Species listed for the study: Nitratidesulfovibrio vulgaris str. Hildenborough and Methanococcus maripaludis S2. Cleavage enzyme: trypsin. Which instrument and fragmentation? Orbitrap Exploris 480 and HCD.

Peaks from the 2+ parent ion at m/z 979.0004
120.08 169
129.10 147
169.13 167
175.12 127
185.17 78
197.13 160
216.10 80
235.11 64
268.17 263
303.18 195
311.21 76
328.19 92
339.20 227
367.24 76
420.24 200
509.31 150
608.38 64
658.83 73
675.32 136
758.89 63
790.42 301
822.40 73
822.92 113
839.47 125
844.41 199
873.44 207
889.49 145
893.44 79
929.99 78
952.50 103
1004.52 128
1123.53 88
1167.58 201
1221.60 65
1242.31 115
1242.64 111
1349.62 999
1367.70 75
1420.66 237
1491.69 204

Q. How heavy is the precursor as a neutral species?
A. The expression (m/z − 1.00728) × 2 evaluates to 1955.986 Da.

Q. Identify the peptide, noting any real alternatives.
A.
1. LGVPVAAPETEAFWADQR - 99%

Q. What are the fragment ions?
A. imm. F 120.08 | int. VP-28 169.13 | y1 175.12 | int. VP 197.13 | int. PVA 268.17 | y2 303.18 | int. PVAA 339.20 | b4 367.24 | b7 608.38 | y6 822.40 | y15^2 844.41 | y7 893.44 | y9 1123.53 | y11 1349.62 | y12 1420.66 | y13 1491.69
Probably co-isolated: VIDFNSLYDVPKNFER (2+), giving b3 328.19 | y6 790.42 | y7 889.49 | y8 1004.52 | y9 1167.58 | y11 1367.70